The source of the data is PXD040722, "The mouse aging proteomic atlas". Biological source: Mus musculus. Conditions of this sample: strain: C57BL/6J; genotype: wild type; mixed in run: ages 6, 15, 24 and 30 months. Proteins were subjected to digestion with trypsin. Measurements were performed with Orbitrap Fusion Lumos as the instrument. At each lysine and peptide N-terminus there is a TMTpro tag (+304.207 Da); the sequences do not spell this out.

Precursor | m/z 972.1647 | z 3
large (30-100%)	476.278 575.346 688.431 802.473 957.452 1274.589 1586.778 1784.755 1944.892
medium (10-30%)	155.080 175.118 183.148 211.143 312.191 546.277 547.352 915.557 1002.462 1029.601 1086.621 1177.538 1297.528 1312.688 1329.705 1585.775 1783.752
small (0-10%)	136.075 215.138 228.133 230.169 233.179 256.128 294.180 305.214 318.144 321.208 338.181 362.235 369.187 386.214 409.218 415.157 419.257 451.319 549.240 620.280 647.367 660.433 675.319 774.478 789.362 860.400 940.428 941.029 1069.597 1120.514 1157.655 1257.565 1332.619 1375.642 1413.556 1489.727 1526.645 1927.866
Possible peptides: {"GNVLNLNGAGDPLTPGYPANEHAYR": 0.99}
Molecular formula: C122[13C]7H197N35[15N]2O40 | Precursor error: +1.0 ppm | Intensity explained: 72% | Backbone bonds with an ion: 22 of 24 | From protein: Glutamate carboxypeptidase 2 (Folh1, O35409) | Residues: 258-282 | Neutral mass: 2913.472 Da
Peak labels:
y_1 175.118
y_2 338.181
y_3 409.218
y_4 546.277
y_5 675.319
y_6 789.362
y_7 860.400
y_8 957.452
y_9 1120.514
y_10 1177.538
y_11 1274.589
y_12 1375.642
y_14 1585.775
b_1 362.235
b_2 476.278
b_3 575.346
b_4 688.431
b_5 802.473
b_6 915.557
b_7 1029.601
b_8 1086.621
b_9 1157.655
b_11 1329.705
y_8-NH3 940.428
y_11-NH3 1257.565
b_8-NH3 1069.597
b_11-NH3 1312.688
a_3 547.352
a_4 660.433
a_5 774.478
int(PG) 155.080
int(PL-CO) 183.148
int(PL) 211.143
int(LT) 215.138
int(LN) 228.133
int(TPG) 256.128
int(PLT-H2O) 294.180
int(PLT) 312.191
int(PGY) 318.144
int(PANEH) 549.240
int(PANEHA) 620.280
imm(Y) 136.075
whole tag 305.214